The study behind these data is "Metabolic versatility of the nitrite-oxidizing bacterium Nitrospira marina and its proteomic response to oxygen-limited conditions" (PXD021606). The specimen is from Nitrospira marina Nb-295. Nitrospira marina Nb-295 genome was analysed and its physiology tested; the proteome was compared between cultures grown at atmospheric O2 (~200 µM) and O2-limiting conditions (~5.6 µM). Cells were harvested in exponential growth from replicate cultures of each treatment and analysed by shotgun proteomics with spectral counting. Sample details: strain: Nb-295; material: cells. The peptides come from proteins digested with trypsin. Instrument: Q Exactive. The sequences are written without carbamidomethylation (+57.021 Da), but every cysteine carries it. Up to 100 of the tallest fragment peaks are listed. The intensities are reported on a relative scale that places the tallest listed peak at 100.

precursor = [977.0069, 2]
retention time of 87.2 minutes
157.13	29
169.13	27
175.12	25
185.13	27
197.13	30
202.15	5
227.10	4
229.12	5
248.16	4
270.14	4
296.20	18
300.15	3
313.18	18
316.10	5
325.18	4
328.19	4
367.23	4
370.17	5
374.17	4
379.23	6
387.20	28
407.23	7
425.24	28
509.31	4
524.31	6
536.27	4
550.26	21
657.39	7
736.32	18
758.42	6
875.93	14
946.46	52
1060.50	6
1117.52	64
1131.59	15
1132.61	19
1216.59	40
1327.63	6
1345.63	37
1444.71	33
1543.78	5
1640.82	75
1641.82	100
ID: ALQPVVEVGNPLGEYPDR (confident, 99%)
Modified residues: none | Formula: C87H137N23O28 | Precursor mass error: -0.6 ppm | Precursor neutral mass: 1951.999 Da | Peptide ends: one end was not made by the enzyme | Residues the ladder does not order: A1-L2, P11-L12, G13-E14, P16-D17
Ions assigned:
| m/z | ion |
|---|---|
| 1641.82 | y15+ isotope |
| 1640.82 | y15+ |
| 1117.52 | y10+ |
| 946.46 | y8+ |
| 1216.59 | y11+ |
| 1345.63 | y12+ |
| 1444.71 | y13+ |
| 197.13 | int. PV |
| 157.13 | a2+ |
| 387.20 | y3+ |
| 425.24 | int. PVVE |
| 169.13 | int. PV-CO |
| 185.13 | b2+ |
| 175.12 | y1+ |
| 550.26 | y4+ |
| 313.18 | b3+ |
| 296.20 | int. PVV |
| 736.32 | y6+ |
| 875.93 | y16-H2O++ |
| 1327.63 | y12-H2O+ |
| 1060.50 | y9+ |
| 524.31 | int. PVVEV |
| 1543.78 | y14+ |
| 229.12 | int. VE |
| 370.17 | y3-NH3+ |
| 328.19 | int. VVE |
| 509.31 | b5+ |
| 325.18 | int. QPV |
| 300.15 | int. LGE |